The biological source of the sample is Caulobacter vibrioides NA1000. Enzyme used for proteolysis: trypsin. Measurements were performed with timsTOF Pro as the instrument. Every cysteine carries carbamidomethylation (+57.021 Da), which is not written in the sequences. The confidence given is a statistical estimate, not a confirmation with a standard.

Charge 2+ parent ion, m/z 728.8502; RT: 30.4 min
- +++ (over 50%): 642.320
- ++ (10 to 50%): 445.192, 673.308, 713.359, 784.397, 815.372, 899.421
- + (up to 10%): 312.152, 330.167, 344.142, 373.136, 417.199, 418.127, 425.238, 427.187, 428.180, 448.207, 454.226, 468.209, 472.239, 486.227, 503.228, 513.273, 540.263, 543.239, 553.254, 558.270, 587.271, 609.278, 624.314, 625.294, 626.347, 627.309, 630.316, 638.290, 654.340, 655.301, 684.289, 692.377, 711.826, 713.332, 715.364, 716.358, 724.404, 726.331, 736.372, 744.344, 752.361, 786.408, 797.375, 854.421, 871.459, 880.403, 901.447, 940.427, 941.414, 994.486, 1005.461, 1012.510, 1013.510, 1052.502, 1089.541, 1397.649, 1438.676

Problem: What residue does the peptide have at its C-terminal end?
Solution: R = arginine.

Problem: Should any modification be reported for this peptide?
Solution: No, none.

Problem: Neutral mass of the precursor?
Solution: 1455.686 Da, i.e. (m/z − 1.00728) × 2.

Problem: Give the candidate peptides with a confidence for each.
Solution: DLDTLDAAPPSDAR
Assignment confidence: 99%

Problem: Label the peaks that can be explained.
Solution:
| m/z | ion |
|---|---|
| 330.167 | LDT internal |
| 344.142 | b_3 |
| 417.199 | a_4 |
| 427.187 | b_4-H2O |
| 445.192 | b_4 |
| 448.207 | y_4 |
| 468.209 | PPSDA internal |
| 540.263 | b_5-H2O |
| 558.270 | b_5 |
| 624.314 | y_6-H2O |
| 625.294 | y_6-NH3 |
| 642.320 | y_6 |
| 655.301 | b_6-H2O |
| 673.308 | b_6 |
| 713.359 | y_7 |
| 726.331 | b_7-H2O |
| 744.344 | b_7 |
| 784.397 | y_8 |
| 797.375 | b_8-H2O |
| 815.372 | b_8 |
| 899.421 | y_9 |
| 994.486 | y_10-H2O |
| 1012.510 | y_10 |

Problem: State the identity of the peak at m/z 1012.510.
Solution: At m/z 1012.510: y_10, corresponding to the last 10 residues (LDAAPPSDAR), charge 1+.